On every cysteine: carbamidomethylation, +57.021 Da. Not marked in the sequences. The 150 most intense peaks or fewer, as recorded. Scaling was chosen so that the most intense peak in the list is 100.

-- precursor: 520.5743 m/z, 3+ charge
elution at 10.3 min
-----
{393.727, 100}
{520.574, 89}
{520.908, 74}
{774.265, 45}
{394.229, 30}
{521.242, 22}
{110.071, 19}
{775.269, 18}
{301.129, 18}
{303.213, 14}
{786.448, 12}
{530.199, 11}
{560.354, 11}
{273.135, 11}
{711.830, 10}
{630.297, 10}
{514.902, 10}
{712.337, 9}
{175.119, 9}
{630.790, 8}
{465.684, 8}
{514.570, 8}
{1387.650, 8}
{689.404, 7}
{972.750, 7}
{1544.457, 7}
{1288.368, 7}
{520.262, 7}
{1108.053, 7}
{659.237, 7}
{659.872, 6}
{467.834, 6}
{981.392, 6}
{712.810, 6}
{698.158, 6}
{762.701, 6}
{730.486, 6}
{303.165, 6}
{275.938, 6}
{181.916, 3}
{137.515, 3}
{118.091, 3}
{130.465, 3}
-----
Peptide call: HYNDEDPEKEKR
Estimated confidence: confident, 99%
PTMs: none
Formula: C65H98N20O25
Mass error: -0.1 ppm
Explained intensity: 81%
Precursor neutral mass: 1558.701 Da
What each peak is: {"110.071": "imm. H", "175.119": "y(1)", "273.135": "a(2)", "301.129": "b(2)", "303.213": "y(2)", "393.727": "y(6)^2", "394.229": "y(6)^2 13C", "514.570": "prec-18^3", "514.902": "prec-17^3", "520.574": "prec^3", "520.908": "prec^3 13C", "521.242": "prec^3 13C2", "530.199": "b(4)", "560.354": "y(4)", "630.297": "y(10)^2", "659.237": "b(5)", "689.404": "y(5)", "711.830": "y(11)^2", "712.337": "y(11)^2 13C", "774.265": "b(6)", "775.269": "b(6) 13C", "786.448": "y(6)"}

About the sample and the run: Recorded for this sample: run type: standard. Ions fragmented via HCD. The sample consists of synthetic peptides.